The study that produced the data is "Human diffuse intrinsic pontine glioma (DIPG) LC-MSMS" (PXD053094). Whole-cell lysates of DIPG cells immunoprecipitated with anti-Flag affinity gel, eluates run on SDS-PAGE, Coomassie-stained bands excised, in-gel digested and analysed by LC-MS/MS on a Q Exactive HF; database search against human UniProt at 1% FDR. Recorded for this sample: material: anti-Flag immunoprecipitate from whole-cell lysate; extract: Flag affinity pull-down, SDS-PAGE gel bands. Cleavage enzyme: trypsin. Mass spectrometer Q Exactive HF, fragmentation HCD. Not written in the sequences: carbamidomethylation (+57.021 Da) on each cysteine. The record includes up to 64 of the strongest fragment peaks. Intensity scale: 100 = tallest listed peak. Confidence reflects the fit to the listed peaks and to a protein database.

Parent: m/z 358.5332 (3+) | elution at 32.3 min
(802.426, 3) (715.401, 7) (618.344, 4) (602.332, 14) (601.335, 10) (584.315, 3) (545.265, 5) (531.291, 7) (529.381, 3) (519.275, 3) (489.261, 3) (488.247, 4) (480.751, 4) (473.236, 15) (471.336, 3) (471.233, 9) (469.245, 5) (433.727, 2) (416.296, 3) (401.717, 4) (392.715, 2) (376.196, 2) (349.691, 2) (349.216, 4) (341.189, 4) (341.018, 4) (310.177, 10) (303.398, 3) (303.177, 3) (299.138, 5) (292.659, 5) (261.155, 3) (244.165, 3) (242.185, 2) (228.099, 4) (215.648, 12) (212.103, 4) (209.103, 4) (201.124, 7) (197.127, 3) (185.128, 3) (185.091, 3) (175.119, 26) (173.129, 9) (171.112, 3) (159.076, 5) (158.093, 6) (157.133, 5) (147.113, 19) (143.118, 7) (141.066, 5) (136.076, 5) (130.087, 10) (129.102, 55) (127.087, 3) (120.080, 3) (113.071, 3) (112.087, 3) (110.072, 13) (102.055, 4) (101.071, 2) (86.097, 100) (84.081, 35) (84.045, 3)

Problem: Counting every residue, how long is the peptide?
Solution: Residues: 10.

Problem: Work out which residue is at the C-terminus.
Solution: K = lysine.

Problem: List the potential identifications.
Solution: IGTSPVKEDK
Confidence in the match: 99%

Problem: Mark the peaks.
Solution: 147.113 y1; 519.275 y4; 618.344 y5; 715.401 y6; 802.426 y7; 401.717 y7^2+; 480.751 y9^2+; 171.112 b2; 129.102 y1-H2O; 130.087 y1-NH3; 349.691 y6-NH3^2+; 392.715 y7-H2O^2+; 143.118 a2; 244.165 a3; 84.045 immonium E-H2O; 84.081 immonium K-NH3; 86.097 immonium L/I; 102.055 immonium E

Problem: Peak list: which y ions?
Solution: y1, y4, y5, y6, y7 and y9.

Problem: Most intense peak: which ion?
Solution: What appears at m/z 86.097 is immonium L/I, namely the immonium ion of leucine or isoleucine.

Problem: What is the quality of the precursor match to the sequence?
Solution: +1.2 ppm, based on a calculated m/z of 358.5328.

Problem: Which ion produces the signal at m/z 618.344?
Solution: mz=618.344; ion=y5; description=the last 5 residues (VKEDK), charge 1+